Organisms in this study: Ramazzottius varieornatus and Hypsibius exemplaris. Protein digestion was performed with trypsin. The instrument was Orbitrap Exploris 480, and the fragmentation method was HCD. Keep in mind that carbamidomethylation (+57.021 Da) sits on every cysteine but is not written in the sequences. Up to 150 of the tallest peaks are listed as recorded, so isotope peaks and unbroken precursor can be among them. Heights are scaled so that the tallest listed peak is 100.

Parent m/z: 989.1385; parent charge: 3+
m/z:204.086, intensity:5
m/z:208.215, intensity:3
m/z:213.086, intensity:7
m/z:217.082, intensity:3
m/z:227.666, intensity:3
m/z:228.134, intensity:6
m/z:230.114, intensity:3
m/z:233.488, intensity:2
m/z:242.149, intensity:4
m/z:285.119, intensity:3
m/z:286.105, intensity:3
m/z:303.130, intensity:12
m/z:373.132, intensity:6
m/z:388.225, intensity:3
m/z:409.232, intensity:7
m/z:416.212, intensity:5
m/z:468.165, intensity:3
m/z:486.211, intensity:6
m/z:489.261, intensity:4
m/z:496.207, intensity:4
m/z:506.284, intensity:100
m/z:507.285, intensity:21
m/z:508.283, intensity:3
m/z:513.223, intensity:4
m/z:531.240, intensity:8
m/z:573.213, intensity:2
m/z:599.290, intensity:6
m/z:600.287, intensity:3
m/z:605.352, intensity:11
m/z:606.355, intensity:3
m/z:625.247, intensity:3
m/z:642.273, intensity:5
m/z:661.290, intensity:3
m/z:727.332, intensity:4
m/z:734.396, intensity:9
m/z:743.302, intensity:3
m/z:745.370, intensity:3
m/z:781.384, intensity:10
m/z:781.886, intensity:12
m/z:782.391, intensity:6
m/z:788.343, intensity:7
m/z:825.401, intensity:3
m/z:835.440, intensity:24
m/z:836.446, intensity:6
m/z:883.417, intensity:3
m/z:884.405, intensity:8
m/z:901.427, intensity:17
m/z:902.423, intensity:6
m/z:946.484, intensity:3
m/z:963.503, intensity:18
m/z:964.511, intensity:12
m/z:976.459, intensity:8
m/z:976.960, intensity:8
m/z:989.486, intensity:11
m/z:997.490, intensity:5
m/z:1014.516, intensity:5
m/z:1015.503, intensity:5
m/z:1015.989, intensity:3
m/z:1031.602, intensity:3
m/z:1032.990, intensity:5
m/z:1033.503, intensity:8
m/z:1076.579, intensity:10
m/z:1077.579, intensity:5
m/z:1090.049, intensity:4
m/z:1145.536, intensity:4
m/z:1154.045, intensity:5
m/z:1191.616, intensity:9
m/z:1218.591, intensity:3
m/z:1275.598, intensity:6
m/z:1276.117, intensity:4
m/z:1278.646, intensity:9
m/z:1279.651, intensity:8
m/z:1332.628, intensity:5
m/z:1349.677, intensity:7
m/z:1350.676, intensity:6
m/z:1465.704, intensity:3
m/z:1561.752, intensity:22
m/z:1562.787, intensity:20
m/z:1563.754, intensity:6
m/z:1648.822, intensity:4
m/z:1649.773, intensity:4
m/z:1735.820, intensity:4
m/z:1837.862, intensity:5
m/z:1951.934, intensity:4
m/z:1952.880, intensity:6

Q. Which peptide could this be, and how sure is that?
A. TSNLDEQLIDTSSPDASDIQTEVPPHR - 99%

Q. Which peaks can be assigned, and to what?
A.
mz,ion
213.09,internal-PD
217.08,internal-DT
228.13,internal-NL
230.11,internal-QT
242.15,internal-QL
285.12,b(3)-H2O
286.11,b(3)-NH3
303.13,b(3)
373.13,internal-DEQ
409.23,y(3)
416.21,b(4)
489.26,y(4)-NH3
506.28,y(4)
507.29,y(4) isotope
513.22,b(5)-H2O
531.24,b(5)
605.35,y(5)
606.36,y(5) isotope
642.27,b(6)-H2O
734.40,y(6)
781.38,y(14)²⁺
781.89,y(14)²⁺ isotope
782.39,y(14)²⁺ 2nd isotope
788.34,b(7)
835.44,y(7)
836.45,y(7) isotope
883.42,b(8)-H2O
884.41,b(8)-NH3
901.43,b(8)
902.42,b(8) isotope
946.48,y(8)-NH3
963.50,y(8)
964.51,y(8) isotope
976.46,y(18)²⁺
976.96,y(18)²⁺ isotope
997.49,b(9)-NH3
1014.52,b(9)
1032.99,y(19)²⁺
1076.58,y(9)
1077.58,y(9) isotope
1191.62,y(10)
1275.60,y(23)²⁺
1278.65,y(11)
1279.65,y(11) isotope
1349.68,y(12)
1350.68,y(12) isotope
1561.75,y(14)
1735.82,y(16)

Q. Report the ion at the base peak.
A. m/z 506.284 corresponds to y(4), i.e. the last 4 residues (PPHR), charge 1+.

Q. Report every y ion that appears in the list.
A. y3, y4, y5, y6, y7, y8, y9, y10, y11, y12, y14, y16, y18, y19 and y23.

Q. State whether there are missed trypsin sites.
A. The peptide contains none.